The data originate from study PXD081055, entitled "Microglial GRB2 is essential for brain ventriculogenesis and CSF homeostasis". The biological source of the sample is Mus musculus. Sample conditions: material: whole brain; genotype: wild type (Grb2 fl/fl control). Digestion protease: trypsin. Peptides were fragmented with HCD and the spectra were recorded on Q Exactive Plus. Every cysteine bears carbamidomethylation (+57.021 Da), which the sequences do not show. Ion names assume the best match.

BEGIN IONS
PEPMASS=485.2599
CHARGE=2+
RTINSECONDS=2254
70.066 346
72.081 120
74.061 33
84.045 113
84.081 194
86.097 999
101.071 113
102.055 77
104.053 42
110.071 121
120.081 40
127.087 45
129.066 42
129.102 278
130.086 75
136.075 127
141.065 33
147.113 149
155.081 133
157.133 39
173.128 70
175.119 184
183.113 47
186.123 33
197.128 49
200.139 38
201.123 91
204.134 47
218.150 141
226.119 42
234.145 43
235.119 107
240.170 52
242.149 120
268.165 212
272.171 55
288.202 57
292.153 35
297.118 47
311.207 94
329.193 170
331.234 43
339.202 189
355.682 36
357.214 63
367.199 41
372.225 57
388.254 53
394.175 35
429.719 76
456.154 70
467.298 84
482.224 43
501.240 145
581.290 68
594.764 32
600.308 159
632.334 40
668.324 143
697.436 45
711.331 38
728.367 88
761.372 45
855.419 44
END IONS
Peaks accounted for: 70.066 -> imm P, 72.081 -> imm V, 84.045 -> imm Q-NH3, 86.097 -> imm L/I, 101.071 -> a2, 127.087 -> int. GP-CO, 129.066 -> b2, 155.081 -> int. GP, 175.119 -> y1, 242.149 -> b3, 272.171 -> y2, 329.193 -> y3, 355.682 -> y7-H2O^2, 501.240 -> y5, 600.308 -> y6, 728.367 -> y7
Best candidate: GALQVGDGPR
Conf.: confident
Mods: none
Molecular formula: C40H68N14O14
Error: +1.3 ppm
Explained intensity: 44%
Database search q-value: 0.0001
Protein's organism: Mus musculus
Precursor neutral mass: 968.505 Da
Residues the ladder does not order: G1-A2, G6-D7